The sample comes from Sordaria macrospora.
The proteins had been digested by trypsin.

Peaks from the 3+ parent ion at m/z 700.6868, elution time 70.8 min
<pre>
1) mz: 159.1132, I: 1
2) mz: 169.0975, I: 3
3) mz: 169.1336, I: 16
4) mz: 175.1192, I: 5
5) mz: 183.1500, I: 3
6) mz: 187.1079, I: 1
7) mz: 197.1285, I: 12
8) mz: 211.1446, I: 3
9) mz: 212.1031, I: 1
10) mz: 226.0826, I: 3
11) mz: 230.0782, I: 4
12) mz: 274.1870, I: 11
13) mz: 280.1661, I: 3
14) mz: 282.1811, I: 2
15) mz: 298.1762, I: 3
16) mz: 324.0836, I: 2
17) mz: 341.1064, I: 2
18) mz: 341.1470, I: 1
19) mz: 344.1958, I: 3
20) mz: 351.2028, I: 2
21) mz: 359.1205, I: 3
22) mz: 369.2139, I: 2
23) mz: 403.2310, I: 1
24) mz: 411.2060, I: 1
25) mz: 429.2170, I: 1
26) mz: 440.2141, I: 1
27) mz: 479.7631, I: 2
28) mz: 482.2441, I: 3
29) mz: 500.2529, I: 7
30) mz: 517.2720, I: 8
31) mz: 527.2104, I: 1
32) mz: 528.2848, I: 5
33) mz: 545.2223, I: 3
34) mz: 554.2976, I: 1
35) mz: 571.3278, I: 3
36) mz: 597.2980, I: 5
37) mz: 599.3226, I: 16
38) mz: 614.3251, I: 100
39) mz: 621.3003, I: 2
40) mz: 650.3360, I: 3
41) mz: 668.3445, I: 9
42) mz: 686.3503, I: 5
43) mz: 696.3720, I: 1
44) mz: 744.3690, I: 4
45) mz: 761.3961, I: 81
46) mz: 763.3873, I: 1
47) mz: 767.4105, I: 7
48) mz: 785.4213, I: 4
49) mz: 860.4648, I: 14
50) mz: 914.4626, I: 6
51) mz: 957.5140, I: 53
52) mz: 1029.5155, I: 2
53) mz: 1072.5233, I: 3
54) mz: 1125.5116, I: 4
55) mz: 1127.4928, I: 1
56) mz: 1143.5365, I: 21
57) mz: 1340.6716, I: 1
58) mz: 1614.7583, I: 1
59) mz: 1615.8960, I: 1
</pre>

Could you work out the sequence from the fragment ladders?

With m/z 700.6868 and charge 3+, the precursor has a neutral mass of 2099.039 Da.

From the C-terminus, the y series, with water plus one proton (19.018) as its origin:
y1 175.1192: +156.1014 = R
y2 274.1870: +99.0678 = V
y3 403.2310: +129.0440 = E
y4 517.2720: +114.0410 = N
y5 614.3251: +97.0531 = P
y6 761.3961: +147.0710 = F
y7 860.4648: +99.0687 = V
y8 957.5140: +97.0492 = P
From the end of the y ladder to the whole peptide (MH+): 1142.53 = an unassigned stretch

b series, N-terminal end first, starting from the mass of a proton (1.007):
b2 169.0975: +168.0902 = a gap, perhaps A + P
b3 282.1811: +113.0836 = L/I
b4 369.2139: +87.0328 = S
b5 500.2529: +131.0390 = M
b6 599.3226: +99.0697 = V
b7 686.3503: +87.0277 = S
b8 785.4213: +99.0710 = V
b9 914.4626: +129.0413 = E
b11 1143.5365: +229.0739 = a gap, perhaps D + N

What the steps support is <gap 168.0902>LSMVSVE<gap 229.0739>PVFPNEVR; they leave the rest open. Any L could be I.

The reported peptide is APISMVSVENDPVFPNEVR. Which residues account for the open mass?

168.0902 Da is AP, whose residues add up to 168.090.
229.0739 Da is ND, whose residues add up to 229.070.
Whole peptide: calculated 2099.036 Da, measured 2099.039.

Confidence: 0.99
Ions assigned: y1 at 175.1192, y2 at 274.1870, y3 at 403.2310, y4 at 517.2720, y5 at 614.3251, y6 at 761.3961, y7 at 860.4648, y8 at 957.5140, b2 at 169.0975, b3 at 282.1811, b4 at 369.2139, b5 at 500.2529, b6 at 599.3226, b7 at 686.3503, b8 at 785.4213, b9 at 914.4626, b11 at 1143.5365, y5-17 at 597.2980, y6-17 at 744.3690, b4-18 at 351.2028, b5-18 at 482.2441, b7-18 at 668.3445, b8-18 at 767.4105, b11-18 at 1125.5116, a6 at 571.3278, int VS-28 at 159.1132, int PV-28 at 169.1336, int PI-28 at 183.1500, int VS at 187.1079, int PV at 197.1285, int PI at 211.1446, int PN at 212.1031, int ND at 230.0782, int PIS-18 at 280.1661, int PIS at 298.1762, int END-18 at 341.1064, int PNE at 341.1470, int PVF at 344.1958, int END at 359.1205, int PISM at 429.2170, int PNEV at 440.2141, int PISMV at 528.2848